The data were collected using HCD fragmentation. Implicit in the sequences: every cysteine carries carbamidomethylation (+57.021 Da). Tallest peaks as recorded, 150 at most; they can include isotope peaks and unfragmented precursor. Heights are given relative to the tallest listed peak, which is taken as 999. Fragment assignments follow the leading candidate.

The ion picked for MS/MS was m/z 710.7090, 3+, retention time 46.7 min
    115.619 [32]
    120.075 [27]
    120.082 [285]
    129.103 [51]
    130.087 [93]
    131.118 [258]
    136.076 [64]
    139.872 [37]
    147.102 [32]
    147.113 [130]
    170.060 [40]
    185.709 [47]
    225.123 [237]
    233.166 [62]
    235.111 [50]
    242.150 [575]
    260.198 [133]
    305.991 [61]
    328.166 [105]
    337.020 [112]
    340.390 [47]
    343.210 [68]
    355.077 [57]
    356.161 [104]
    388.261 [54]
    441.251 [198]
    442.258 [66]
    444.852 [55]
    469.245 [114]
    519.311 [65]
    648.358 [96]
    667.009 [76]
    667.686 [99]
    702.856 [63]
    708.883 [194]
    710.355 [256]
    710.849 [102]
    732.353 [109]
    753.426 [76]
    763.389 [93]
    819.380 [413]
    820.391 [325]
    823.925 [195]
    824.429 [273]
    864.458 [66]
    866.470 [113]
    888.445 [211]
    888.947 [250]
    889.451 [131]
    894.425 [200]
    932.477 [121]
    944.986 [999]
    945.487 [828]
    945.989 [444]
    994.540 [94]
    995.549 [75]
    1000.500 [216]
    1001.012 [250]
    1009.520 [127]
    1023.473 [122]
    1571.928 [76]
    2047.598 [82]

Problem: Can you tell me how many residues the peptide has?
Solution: The peptide is 19 residues long.

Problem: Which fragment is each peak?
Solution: y1 +K (147.113), y2 +L (260.198), y5 +TSA (519.311), y6 +E (648.358), y7 +D (763.389), y8 +M (894.425), y9 +E (1023.473), y15(2+) (823.925), y16(2+) +E (888.445), y17(2+) +L (944.986), b2 +IQ (242.150), b8(2+) (441.251), y1-18 (129.103), y1-17 (130.087), y18-17(2+) (1000.500), b2-17 (225.123), b8-17 (864.458), y15(2+)+i (824.429), y16(2+)+i (888.947), y16(2+)+2i (889.451), y17(2+)+i (945.487), y17(2+)+2i (945.989)

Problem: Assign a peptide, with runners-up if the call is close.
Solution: IQLEGRPSILEMDETSALK
Match confidence: 99%